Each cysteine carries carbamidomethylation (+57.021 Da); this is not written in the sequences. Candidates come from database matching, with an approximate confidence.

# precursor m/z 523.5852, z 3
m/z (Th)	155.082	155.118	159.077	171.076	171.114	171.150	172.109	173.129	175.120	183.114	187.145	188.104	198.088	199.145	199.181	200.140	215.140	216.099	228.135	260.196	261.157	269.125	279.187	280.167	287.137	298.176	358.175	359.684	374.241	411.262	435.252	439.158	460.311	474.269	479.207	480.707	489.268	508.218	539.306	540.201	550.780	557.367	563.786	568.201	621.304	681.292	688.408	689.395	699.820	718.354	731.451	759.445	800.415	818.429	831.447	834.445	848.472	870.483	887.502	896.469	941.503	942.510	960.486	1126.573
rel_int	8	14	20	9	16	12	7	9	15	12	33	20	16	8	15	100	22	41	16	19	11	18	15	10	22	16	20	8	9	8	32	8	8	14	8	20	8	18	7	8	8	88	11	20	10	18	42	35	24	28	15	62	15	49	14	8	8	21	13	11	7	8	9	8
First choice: GLGEDHELPLCSNK (99%)
Mods: only the fixed ones
Molecular formula: C65H105N19O24S
Calculated monoisotopic mass: 1567.7301 Da
Mass error: +2.4 ppm
Explained intensity: 21%
Bond coverage: 8 of 13
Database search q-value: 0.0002
Peak identities: a3 at 200.140 | y6 at 718.354 | y12++ at 699.820 | y4 at 508.218 | b3 at 228.135 | b2 at 171.114 | y7 at 831.447 | y2 at 261.157 | y5 at 621.304 | y8 at 960.486 | internal-GEDH at 439.158 | y6++ at 359.684
Looks chimeric with: ASQAMPTVIK (2+, m/z 523.29): b2 at 159.077 | y2 at 260.196 | b3 at 287.137 | b4 at 358.175 | y4 at 460.311 | y5 at 557.367 | y6 at 688.408 | y7 at 759.445 | y8 at 887.502

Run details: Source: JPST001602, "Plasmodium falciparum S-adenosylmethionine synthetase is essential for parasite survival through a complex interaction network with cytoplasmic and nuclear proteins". Recorded for this sample: organism: Plasmodium falciparum; strain: NF54; extract: streptavidin pull-down of biotinylated proteins; method: nanoLC-MS/MS Orbitrap Exploris 480 DDA positive mode. Proteins were cut into peptides with trypsin. Fragmented by HCD.